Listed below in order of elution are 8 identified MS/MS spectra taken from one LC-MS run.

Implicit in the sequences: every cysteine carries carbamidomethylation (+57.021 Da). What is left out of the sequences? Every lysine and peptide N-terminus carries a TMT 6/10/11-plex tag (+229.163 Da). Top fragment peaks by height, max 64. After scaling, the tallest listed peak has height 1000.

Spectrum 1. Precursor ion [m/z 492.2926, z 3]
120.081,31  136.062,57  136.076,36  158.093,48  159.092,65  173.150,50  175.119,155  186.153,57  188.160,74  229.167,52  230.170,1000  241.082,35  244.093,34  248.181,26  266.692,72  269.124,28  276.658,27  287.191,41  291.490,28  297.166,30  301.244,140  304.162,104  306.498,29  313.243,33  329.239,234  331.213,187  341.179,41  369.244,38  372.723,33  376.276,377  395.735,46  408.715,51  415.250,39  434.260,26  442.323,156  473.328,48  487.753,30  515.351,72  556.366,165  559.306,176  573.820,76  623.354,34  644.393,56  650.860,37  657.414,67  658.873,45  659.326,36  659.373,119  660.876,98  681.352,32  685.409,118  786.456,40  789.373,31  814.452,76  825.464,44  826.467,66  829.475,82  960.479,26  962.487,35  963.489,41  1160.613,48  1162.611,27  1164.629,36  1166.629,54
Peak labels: y(1) +K at 376.276 | y(2)++ +R at 266.692 | y(3)++ +E at 331.213 | y(4)++ +E at 395.735 | y(7)++ +LNE at 573.820 | b(1) +V at 329.239 | b(2) +L at 442.323 | b(3) +N at 556.366 | b(4) +E at 685.409 | b(5) +E at 814.452 | y(2)-NH3 at 515.351 | y(3)-NH3 at 644.393 | a(1) at 301.244 | a(4) at 657.414 | a(5) at 786.456 | cleaved tag at 230.170
Proposed peptide: VLNEEERK
Posterior probability: 0.99
Calculated mass: 1473.8557 Da
Precursor error: +0.2 ppm
Precursor neutral mass: 1473.856 Da

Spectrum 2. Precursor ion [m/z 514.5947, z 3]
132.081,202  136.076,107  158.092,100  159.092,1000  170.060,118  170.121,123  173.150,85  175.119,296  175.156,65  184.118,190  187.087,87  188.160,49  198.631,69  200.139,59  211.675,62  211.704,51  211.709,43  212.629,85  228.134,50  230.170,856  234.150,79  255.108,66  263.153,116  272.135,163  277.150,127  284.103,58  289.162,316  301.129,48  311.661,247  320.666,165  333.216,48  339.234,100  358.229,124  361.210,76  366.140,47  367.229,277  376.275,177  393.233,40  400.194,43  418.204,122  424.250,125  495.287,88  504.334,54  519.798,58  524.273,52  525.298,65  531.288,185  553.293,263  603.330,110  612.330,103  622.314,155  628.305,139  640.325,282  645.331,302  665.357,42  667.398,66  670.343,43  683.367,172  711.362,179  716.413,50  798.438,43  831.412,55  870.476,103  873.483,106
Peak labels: y(1) +R at 175.119 | y(2) +N at 289.162 | y(3) +E at 418.204 | y(4) +L at 531.288 | y(5) +N at 645.331 | y(6) +W at 831.412 | b(1) +H at 367.229 | b(1)++ at 184.118 | b(2) +G at 424.250 | b(2)++ at 212.629 | b(3) +E at 553.293 | b(3)++ at 277.150 | b(4) +S at 640.325 | b(4)++ at 320.666 | b(5) +A at 711.362 | y(1)-NH3 at 158.092 | y(2)-NH3 at 272.135 | y(3)-H2O at 400.194 | y(5)-NH3 at 628.305 | b(4)-H2O at 622.314 | b(4)-H2O++ at 311.661 | a(1) at 339.234 | a(3) at 525.298 | a(4) at 612.330 | a(5) at 683.367 | internal NL-CO at 200.139 | internal NL at 228.134 | internal WN at 301.129 | imm. W at 159.092 | cleaved tag at 230.170
Proposed peptide: HGESAWNLENR
Posterior probability: 0.99
Calculated mass: 1540.7585 Da
Precursor error: +2.4 ppm
Precursor neutral mass: 1540.762 Da

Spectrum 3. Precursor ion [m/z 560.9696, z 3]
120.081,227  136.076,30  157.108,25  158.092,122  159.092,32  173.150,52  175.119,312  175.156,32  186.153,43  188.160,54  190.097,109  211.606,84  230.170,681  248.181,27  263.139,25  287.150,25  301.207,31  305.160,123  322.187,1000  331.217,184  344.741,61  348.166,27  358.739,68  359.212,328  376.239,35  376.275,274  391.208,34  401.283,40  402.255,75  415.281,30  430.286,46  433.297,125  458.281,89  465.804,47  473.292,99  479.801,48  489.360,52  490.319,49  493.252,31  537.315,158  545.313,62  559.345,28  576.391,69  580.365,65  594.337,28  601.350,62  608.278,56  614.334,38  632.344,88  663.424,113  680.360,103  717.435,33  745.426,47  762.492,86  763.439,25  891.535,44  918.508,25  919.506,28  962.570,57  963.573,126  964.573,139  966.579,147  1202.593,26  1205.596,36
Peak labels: y(1) +K at 376.275 | y(2) +G at 433.297 | y(3) +F at 580.365 | b(1) +A at 301.207 | b(2) +T at 402.255 | b(3) +A at 473.292 | b(4) +Q at 601.350 | imm. F at 120.081 | cleaved tag at 230.170
Proposed peptide: ATAQQDQEFGK
Posterior probability: 0.90
Calculated mass: 1679.8884 Da
Precursor error: -0.9 ppm
Precursor neutral mass: 1679.887 Da

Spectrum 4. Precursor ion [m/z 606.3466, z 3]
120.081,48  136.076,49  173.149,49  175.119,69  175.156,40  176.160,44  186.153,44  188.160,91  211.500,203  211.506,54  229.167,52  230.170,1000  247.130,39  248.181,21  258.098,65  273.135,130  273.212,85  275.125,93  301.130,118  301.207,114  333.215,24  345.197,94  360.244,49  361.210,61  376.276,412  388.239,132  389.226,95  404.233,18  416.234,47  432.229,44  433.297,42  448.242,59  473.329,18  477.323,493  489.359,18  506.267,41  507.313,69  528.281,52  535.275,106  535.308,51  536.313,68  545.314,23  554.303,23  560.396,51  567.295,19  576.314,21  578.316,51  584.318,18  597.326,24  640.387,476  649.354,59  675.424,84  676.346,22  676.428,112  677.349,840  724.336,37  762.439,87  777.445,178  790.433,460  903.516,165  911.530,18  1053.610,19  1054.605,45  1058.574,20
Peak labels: y(1) +K at 376.276 | y(2) +T at 477.323 | y(3) +Y at 640.387 | y(4) +H at 777.445 | y(4)++ at 389.226 | b(1) +M at 361.210 | b(2) +S at 448.242 | b(3) +S at 535.275 | b(5) +AA at 677.349 | b(6) +L at 790.433 | b(7) +I at 903.516 | a(1) at 333.215 | a(5) at 649.354 | a(6) at 762.439 | internal HH-CO at 247.130 | internal HY-CO at 273.135 | internal HH at 275.125 | internal HY at 301.130 | imm. Y at 136.076 | cleaved tag at 230.170
Proposed peptide: MSSAALIHHYTK
Posterior probability: 0.90
Calculated mass: 1816.0071 Da
Precursor error: +6.0 ppm
Precursor neutral mass: 1816.018 Da

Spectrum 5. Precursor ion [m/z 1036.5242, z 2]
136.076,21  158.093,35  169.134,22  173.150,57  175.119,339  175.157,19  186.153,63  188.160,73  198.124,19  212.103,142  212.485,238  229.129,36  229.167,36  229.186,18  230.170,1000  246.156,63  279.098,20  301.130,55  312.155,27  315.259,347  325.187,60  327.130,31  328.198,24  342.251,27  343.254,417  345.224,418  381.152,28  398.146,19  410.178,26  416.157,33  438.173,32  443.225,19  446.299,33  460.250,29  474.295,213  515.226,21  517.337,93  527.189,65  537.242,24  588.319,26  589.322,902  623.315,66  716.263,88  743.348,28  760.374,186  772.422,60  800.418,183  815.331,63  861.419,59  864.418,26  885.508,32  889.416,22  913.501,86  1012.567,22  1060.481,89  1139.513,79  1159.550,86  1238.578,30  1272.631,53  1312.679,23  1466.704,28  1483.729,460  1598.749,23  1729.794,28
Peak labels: y(1) +R at 175.119 | y(2) +A at 246.156 | y(3) +V at 345.224 | y(4) +D at 460.250 | y(5) +Y at 623.315 | y(6) +H at 760.374 | y(7) +E at 889.416 | y(9) +GN at 1060.481 | y(10) +V at 1159.550 | y(11) +I at 1272.631 | y(13) +PN at 1483.729 | y(14) +D at 1598.749 | y(15) +M at 1729.794 | b(1) +I at 343.254 | b(2) +M at 474.295 | b(3) +D at 589.322 | b(5) +PN at 800.418 | b(6) +I at 913.501 | b(7) +V at 1012.567 | b(10) +GNE at 1312.679 | b(13)++ +HYD at 864.418 | y(1)-NH3 at 158.093 | y(2)-NH3 at 229.129 | y(3)-NH3 at 328.198 | y(4)-NH3 at 443.225 | y(6)-NH3 at 743.348 | y(13)-NH3 at 1466.704 | a(1) at 315.259 | a(2) at 446.299 | a(5) at 772.422 | a(6) at 885.508 | internal PN at 212.103 | internal YD at 279.098 | internal HY at 301.130 | internal PNI at 325.187 | internal DPN at 327.130 | internal NEH at 381.152 | internal HYD at 416.157 | internal GNEH at 438.173 | internal HYDV at 515.226 | imm. Y at 136.076 | cleaved tag at 230.170
Proposed peptide: IMDPNIVGNEHYDVAR
Posterior probability: 0.99
Calculated mass: 2071.0360 Da
Precursor error: -1.0 ppm
Precursor neutral mass: 2071.034 Da

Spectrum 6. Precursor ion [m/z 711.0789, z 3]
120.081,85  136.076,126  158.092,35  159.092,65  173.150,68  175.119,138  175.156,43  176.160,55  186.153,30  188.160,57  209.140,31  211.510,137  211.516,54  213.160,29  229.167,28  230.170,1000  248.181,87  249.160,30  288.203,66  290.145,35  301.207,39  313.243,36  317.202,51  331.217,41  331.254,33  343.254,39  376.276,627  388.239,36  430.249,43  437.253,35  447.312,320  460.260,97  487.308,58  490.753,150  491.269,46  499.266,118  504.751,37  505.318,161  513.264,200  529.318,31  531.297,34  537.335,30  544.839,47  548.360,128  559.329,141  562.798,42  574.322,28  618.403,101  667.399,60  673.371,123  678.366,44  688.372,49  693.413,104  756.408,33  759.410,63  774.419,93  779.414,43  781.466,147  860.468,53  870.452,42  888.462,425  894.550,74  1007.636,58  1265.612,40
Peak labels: y(1) +K at 376.276 | y(2) +E at 505.318 | y(3) +I at 618.403 | y(4) +Y at 781.466 | y(5) +I at 894.550 | y(6) +L at 1007.636 | b(1) +T at 331.217 | b(2) +E at 460.260 | b(3) +V at 559.329 | b(4) +N at 673.371 | b(5) +T at 774.419 | b(6) +N at 888.462 | b(7)++ +H at 513.264 | b(8)++ +V at 562.798 | y(2)-H2O at 487.308 | b(5)-H2O at 756.408 | b(6)-H2O at 870.452 | b(7)-NH3++ at 504.751 | a(6) at 860.468 | internal VL at 213.160 | imm. Y at 136.076 | cleaved tag at 230.170
Proposed peptide: TEVNTNHVLIYIEK
Posterior probability: 0.99
Calculated mass: 2130.2090 Da
Precursor error: +2.7 ppm
Precursor neutral mass: 2130.215 Da

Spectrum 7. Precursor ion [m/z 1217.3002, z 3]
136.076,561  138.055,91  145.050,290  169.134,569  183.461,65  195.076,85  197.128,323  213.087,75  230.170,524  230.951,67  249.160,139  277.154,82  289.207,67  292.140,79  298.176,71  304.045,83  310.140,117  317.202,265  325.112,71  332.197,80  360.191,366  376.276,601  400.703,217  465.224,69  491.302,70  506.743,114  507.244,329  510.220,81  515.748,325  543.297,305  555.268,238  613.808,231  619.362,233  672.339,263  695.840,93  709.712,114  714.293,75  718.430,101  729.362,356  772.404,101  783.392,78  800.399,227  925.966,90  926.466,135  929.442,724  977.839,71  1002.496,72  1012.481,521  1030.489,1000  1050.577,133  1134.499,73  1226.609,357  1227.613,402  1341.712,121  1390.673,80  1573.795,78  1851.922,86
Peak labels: y(1) +K at 376.276 | y(2) +D at 491.302 | y(3) +Q at 619.362 | y(4) +V at 718.430 | y(7) +GQF at 1050.577 | y(10) +GPH at 1341.712 | y(15)++ at 925.966 | b(1) +S at 317.202 | b(3) +PE at 543.297 | b(4) +E at 672.339 | b(5) +G at 729.362 | b(6) +A at 800.399 | b(7) +E at 929.442 | b(8) +T at 1030.489 | b(10) +PV at 1226.609 | b(13) +YLA at 1573.795 | b(8)-H2O at 1012.481 | a(1) at 289.207 | a(6) at 772.404 | a(8) at 1002.496 | internal PV-CO at 169.134 | internal PV at 197.128 | internal PD at 213.087 | internal YL-CO at 249.160 | internal YL at 277.154 | internal GPH at 292.140 | internal TPV at 298.176 | internal PPD at 310.140 | internal PVY at 360.191 | internal PPDAE at 510.220 | imm. Y at 136.076 | cleaved tag at 230.170 | y(15)++ M+1 at 926.466 | b(10) M+1 at 1227.613
Proposed peptide: SPEEGAETPVYLALLPPDAEGPHGQFVQDK
Posterior probability: 0.99
Calculated mass: 3648.8717 Da
Precursor error: +1.9 ppm
Precursor neutral mass: 3648.879 Da

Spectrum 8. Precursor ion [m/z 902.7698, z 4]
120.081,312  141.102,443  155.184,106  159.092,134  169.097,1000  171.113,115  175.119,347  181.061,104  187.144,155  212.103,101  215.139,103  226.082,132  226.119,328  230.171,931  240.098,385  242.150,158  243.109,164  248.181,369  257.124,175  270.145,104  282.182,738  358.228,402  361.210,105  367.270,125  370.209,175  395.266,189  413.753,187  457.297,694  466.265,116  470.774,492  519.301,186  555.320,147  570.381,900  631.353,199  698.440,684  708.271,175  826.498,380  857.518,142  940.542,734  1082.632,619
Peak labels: y(1) +R at 175.119 | y(5) at 631.353 | y(7) +LL at 857.518 | y(9) +PQ at 1082.632 | b(1) +Q at 358.228 | b(2) +V at 457.297 | b(3) +I at 570.381 | b(4) +Q at 698.440 | b(5) +Q at 826.498 | b(6) +N at 940.542 | internal PAL at 282.182 | internal IQQ at 370.209 | internal PALL at 395.266 | cleaved tag at 230.171
Proposed peptide: QVIQQNPALLPALLQQLGQENPQLLQQISR
Posterior probability: 0.90
Calculated mass: 3607.0413 Da
Precursor error: +2.4 ppm
Precursor neutral mass: 3607.050 Da

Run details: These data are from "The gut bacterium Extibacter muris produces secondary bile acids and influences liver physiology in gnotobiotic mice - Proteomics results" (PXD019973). The sample comes from Mus musculus. Sample details: material: liver. The digesting enzyme was trypsin. The measurements were made on Q Exactive HF.